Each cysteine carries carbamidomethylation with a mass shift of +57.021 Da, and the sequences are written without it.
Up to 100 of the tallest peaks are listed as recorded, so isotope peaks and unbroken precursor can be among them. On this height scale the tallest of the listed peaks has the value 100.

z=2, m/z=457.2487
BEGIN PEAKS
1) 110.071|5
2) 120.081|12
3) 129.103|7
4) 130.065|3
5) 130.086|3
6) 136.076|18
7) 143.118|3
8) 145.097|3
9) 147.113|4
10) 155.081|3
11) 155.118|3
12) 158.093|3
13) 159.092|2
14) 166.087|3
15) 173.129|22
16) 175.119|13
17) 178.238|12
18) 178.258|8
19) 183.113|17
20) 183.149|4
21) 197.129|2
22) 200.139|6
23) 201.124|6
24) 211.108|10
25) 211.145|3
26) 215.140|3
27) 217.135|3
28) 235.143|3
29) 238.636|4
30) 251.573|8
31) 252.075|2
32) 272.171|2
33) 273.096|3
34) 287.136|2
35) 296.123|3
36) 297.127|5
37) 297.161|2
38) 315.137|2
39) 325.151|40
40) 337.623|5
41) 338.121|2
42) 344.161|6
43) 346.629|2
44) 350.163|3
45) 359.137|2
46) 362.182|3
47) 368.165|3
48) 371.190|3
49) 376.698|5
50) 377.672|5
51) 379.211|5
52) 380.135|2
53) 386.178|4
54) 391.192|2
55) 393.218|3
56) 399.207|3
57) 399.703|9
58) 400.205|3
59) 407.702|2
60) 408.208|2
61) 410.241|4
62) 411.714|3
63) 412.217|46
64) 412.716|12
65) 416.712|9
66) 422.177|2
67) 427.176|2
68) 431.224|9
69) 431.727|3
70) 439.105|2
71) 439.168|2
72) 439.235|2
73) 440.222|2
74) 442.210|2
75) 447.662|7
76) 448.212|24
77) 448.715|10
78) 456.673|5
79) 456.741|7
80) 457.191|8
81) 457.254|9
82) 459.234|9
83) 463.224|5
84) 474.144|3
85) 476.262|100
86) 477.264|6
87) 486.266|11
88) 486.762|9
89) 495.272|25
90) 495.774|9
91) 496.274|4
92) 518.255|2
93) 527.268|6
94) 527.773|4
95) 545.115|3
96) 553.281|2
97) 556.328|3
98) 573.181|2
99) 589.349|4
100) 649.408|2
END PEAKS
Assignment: [Gln->pyro-Glu]-QVNIPGFR [very high]
Modified residues: cyclisation to pyroglutamate on the N-terminus
Backbone bonds with an ion: 5 of 7
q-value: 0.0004
Neutral mass: 912.483 Da
Order taken from the database: Q1-V2, G6-F7
Annotated peaks:
y1	175.119
y3	379.211
y4	476.262
y4++	238.636
y5	589.349
b2	211.108
b3	325.151
y1-NH3	158.093
y3-NH3	362.182
y4-NH3	459.234
y7-NH3++	393.218
a2	183.113
a3	297.161
immonium F	120.081
y4 isotope	477.264

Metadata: Sampled organism(s): Moorella thermoacetica ATCC 39073. Conditions of this sample: strain: ATCC 39073. Digest: trypsin. The peptide ions were fragmented by HCD; the mass spectrometer was Orbitrap Fusion Lumos.